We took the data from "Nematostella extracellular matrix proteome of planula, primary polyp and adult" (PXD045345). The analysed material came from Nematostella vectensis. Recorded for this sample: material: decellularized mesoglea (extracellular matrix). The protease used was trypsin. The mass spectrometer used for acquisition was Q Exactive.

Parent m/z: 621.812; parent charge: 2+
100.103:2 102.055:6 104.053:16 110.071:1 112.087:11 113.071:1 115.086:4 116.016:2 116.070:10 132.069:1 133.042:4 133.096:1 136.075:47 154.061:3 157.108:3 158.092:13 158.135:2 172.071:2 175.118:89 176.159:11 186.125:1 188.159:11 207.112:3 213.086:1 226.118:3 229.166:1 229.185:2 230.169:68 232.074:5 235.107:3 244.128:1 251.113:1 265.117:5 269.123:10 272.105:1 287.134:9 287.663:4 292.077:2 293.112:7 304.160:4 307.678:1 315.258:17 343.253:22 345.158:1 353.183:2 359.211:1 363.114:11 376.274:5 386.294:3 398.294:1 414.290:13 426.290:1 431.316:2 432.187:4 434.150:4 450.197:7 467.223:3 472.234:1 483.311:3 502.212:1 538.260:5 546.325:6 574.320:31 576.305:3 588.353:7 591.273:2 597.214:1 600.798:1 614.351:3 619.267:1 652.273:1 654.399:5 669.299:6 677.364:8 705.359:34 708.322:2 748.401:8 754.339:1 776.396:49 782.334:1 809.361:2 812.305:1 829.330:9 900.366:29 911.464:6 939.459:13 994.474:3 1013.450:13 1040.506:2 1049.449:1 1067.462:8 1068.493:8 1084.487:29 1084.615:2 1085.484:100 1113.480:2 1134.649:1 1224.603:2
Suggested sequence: [TMT6plex]-LAC[Carbamidomethyl]MAYER (prob. 0.99)
PTMs: a TMT 6/10/11-plex tag on the N-terminus and carbamidomethylation on C3
Chemical formula: C50[13C]4H88N13[15N]O15S2
Calculated monoisotopic mass: 1241.6100 Da
Explained intensity: 67%
Protein: Clathrin heavy chain (NEMVEDRAFT_v1g163153, A7RVC0)
Residues: 917-924
Taxon: Nematostella vectensis
Termini: one end was not made by the enzyme
Explained peaks:
102.055 imm E
104.053 imm M
112.087 imm R-NH3
133.042 imm C(cam)
136.075 imm Y
157.108 y1-H2O+
158.092 y1-NH3+
175.118 y1+
207.112 internal-AY-CO
230.169 intact tag
232.074 internal-AC[Carbamidomethyl]
235.107 internal-AY
265.117 internal-YE-CO
287.134 y2-NH3+
292.077 internal-C[Carbamidomethyl]M
293.112 internal-YE
304.160 y2+
315.258 a1+
343.253 b1+
363.114 internal-AC[Carbamidomethyl]M
386.294 a2+
414.290 b2+
434.150 internal-AC[Carbamidomethyl]MA
450.197 y3-NH3+
467.223 y3+
538.260 y4+
546.325 a3+
574.320 b3+
652.273 y5-NH3+
669.299 y5+
677.364 a4+
705.359 b4+
748.401 a5+
776.396 b5+
812.305 y6-NH3+
829.330 y6+
900.366 y7+
911.464 a6+
939.459 b6+
1040.506 a7+
1068.493 b7+